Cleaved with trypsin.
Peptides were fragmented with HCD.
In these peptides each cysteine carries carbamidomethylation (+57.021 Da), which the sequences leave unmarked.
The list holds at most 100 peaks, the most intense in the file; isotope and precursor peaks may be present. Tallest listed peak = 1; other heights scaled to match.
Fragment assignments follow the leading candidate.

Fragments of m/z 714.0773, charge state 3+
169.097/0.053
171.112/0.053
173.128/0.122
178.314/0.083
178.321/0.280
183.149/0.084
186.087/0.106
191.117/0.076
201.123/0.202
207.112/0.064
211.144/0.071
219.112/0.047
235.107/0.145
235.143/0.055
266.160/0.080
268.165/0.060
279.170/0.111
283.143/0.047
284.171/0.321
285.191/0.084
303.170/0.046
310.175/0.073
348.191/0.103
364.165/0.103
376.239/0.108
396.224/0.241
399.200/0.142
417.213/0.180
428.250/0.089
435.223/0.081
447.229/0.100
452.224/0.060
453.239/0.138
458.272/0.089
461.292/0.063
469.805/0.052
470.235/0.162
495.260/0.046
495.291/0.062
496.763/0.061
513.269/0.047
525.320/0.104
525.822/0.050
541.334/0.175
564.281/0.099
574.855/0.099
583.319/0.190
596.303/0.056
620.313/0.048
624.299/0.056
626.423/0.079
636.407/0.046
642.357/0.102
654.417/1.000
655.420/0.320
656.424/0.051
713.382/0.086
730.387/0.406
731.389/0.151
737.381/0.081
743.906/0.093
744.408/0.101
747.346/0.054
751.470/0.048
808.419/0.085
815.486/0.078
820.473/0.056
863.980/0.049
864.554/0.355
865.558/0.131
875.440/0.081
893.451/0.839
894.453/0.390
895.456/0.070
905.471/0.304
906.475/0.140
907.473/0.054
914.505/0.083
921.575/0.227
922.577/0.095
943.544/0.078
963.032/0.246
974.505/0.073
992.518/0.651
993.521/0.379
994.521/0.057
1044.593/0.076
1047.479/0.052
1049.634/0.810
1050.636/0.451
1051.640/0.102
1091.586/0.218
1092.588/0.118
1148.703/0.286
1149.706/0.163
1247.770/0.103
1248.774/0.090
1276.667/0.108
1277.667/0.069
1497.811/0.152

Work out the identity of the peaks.
654.417 (b6), 893.451 (y7), 1049.634 (b10), 992.518 (y8), 1050.636 (b10+i), 730.387 (y6), 894.453 (y7+i), 993.521 (y8+i), 864.554 (b8), 284.171 (y2), 655.420 (b6+i), 1148.703 (b11), 396.224 (int(PLGQ)), 921.575 (b9), 1091.586 (y9), 583.319 (y5), 541.334 (b5), 1149.706 (b11+i), 470.235 (y4), 731.389 (y6+i), 399.200 (y3), 865.558 (b8+i), 1092.588 (y9+i), 1276.667 (y11), 376.239 (b7^2), 186.087 (int(GQ)), 525.320 (b10^2), 1247.770 (b12), 1051.640 (b10+2i), 744.408 (y13^2+i), 447.229 (y7^2), 574.855 (b11^2), 922.577 (b9+i), 743.906 (y13^2), 1248.774 (b12+i), 428.250 (b4), 183.149 (int(IP-CO)), 875.440 (y7-H2O), 266.160 (y2-H2O), 626.423 (a6), 974.505 (y8-H2O), 211.144 (int(IP)), 895.456 (y7+2i), 1277.667 (y11+i), 461.292 (b9^2), 495.291 (int(PLGQV)), 496.763 (y8^2), 268.165 (int(PLG)), 452.224 (y4-H2O), 994.521 (y8+2i), 171.112 (int(GI)), 169.097 (b2-NH3), 656.424 (b6+2i), 525.822 (b10^2+i), 751.470 (b7), 636.407 (b6-H2O), 495.260 (int(YFIA))

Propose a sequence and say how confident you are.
{"KGIELIPLGQVVYFIADHK": "secure"}

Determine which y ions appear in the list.
y2, y3, y4, y5, y6, y7, y8, y9, y11 and y13.

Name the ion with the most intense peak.
m/z 654.417 is assigned as b6, that is, the first 6 residues (KGIELI), charge 1+.

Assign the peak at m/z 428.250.
The peak at m/z 428.250 comes from b4, that is, the first 4 residues (KGIE), charge 1+.